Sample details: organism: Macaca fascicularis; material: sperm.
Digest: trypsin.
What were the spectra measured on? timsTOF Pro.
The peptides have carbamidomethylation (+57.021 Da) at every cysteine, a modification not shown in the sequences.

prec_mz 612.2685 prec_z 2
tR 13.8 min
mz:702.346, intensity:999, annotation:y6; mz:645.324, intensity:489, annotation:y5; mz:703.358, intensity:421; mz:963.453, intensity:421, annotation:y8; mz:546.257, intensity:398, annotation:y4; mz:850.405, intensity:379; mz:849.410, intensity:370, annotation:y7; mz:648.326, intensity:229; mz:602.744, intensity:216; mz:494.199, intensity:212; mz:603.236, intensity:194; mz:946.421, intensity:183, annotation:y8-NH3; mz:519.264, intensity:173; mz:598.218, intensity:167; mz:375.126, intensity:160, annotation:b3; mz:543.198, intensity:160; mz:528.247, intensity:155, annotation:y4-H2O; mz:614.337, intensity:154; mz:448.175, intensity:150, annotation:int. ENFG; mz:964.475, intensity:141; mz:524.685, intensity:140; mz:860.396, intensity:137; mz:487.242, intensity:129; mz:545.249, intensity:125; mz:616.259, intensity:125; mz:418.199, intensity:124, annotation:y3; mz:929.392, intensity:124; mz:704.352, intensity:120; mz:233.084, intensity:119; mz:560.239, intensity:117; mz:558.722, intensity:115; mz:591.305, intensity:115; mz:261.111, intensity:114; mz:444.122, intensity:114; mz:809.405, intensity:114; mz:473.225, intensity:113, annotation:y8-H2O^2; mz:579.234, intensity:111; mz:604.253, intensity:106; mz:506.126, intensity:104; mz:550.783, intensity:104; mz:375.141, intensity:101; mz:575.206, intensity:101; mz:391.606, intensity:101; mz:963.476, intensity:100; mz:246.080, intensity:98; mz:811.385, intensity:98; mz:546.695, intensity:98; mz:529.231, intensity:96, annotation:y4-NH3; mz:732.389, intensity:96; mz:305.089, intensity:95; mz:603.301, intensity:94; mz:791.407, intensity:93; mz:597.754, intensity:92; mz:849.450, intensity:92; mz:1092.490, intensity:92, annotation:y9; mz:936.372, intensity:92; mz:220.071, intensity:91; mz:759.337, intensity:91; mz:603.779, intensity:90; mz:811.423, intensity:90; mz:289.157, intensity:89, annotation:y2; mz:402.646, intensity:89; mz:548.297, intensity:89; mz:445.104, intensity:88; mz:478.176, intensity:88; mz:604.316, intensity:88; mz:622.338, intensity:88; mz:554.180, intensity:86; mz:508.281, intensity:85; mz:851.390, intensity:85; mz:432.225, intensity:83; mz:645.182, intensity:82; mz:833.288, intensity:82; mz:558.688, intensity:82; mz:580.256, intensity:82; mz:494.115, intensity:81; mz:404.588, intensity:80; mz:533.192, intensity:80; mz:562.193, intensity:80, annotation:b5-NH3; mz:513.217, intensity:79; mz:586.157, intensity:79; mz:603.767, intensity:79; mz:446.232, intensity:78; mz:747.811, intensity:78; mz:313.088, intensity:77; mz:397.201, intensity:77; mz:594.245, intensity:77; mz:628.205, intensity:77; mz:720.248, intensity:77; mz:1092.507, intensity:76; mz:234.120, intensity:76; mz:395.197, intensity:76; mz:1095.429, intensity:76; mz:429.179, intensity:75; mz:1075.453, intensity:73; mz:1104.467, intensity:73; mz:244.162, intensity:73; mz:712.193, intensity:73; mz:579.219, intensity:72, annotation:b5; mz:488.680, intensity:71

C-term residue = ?
Arginine [R].

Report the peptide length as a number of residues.
10 amino acid residues.

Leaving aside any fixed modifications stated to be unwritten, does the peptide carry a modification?
Nope.

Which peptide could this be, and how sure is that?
{"MENFGVQENR": 0.99}

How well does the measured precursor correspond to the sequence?
The error is -14.4 ppm, given a calculated m/z of 612.2773.

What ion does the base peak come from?
m/z 702.346 is identified as y6, representing the last 6 residues (GVQENR), charge 1+.

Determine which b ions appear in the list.
b3 and b5.

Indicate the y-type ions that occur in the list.
y2, y3, y4, y5, y6, y7, y8 and y9.